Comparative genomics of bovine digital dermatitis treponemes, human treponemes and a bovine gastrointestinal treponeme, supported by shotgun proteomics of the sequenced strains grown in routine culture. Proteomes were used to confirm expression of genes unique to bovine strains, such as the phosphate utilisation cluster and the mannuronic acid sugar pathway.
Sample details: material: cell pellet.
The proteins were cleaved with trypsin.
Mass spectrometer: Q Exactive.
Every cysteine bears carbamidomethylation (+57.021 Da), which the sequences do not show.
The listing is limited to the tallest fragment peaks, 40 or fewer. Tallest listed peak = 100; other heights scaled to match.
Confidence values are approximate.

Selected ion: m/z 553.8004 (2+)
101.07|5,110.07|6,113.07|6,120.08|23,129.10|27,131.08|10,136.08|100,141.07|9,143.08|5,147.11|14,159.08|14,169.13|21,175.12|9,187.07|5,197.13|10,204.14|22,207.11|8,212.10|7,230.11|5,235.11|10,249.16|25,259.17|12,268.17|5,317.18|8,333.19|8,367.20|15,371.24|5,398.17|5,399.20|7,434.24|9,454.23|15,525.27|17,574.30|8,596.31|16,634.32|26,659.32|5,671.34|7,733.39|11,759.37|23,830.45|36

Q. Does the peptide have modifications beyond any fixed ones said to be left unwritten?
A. The answer is no.

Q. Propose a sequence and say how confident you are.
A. IYPVAETWK
Est. probability: 0.99

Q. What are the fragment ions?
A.
- immonium Y, 136.08
- y7, 830.45
- y1-H2O, 129.10
- y5, 634.32
- a2, 249.16
- int(PV-CO), 169.13
- y6^2+, 367.20
- y1, 147.11
- y6, 733.39
- int(PV), 197.13
- y3, 434.24
- y2, 333.19
- int(PVA), 268.17
Probable co-eluting peptide: GTADAQATAIYAASYGK (3+, m/z 553.61): b2 159.08, y2 204.14, b3 230.11, y4 454.23, y5 525.27, y6 596.31, y7 759.37